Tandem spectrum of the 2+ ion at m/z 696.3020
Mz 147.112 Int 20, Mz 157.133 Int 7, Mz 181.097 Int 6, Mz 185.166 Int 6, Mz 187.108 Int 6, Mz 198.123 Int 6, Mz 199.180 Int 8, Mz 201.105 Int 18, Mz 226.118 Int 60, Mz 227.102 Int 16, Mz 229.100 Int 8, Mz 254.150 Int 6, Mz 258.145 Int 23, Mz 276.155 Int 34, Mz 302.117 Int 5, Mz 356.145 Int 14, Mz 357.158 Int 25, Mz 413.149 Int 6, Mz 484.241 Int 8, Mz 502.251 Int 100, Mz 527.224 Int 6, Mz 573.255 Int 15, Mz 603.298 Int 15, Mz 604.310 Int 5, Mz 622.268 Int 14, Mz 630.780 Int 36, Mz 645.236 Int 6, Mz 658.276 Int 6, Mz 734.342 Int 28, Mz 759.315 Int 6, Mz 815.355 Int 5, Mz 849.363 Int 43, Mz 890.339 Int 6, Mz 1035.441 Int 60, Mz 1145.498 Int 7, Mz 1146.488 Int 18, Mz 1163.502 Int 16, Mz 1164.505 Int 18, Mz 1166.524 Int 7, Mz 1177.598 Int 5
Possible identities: {"MPQWDMTPEEK": "99%"}
Calculated mass: 1390.5897 Da
Matched intensity: 85%
Bond coverage: 9 of 10
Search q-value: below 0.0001
Source protein: LemA family protein (B9G79_12725, A0A1Z3NA67)
Protein's organism: Bdellovibrio bacteriovorus
Order not shown by the fragments: P8-E9
Fragment ions: 147.112 = y1+, 276.155 = y2+, 502.251 = y4+, 603.298 = y5+, 734.342 = y6+, 849.363 = y7+, 1035.441 = y8+, 1163.502 = y9+, 630.780 = y10++, 229.100 = b2+, 357.158 = b3+, 258.145 = y2-H2O+, 484.241 = y4-H2O+, 1145.498 = y9-H2O+, 573.255 = y9-H2O++, 622.268 = y10-NH3++, 201.105 = a2+, 198.123 = int. PQ-CO, 226.118 = int. PQ, 227.102 = int. PE, 356.145 = int. PEE, 527.224 = int. PQWD, 759.315 = int. PQWDMT, 1164.505 = y9+ M+1

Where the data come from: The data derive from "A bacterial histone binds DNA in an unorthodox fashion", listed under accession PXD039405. Conditions of this sample: organism: Bdellovibrio bacteriovorus; material: cells; extract: whole cell extract; method: Q Exactive, HCD, 120 min gradient. The digesting enzyme was trypsin. MS2 fragmentation method: HCD.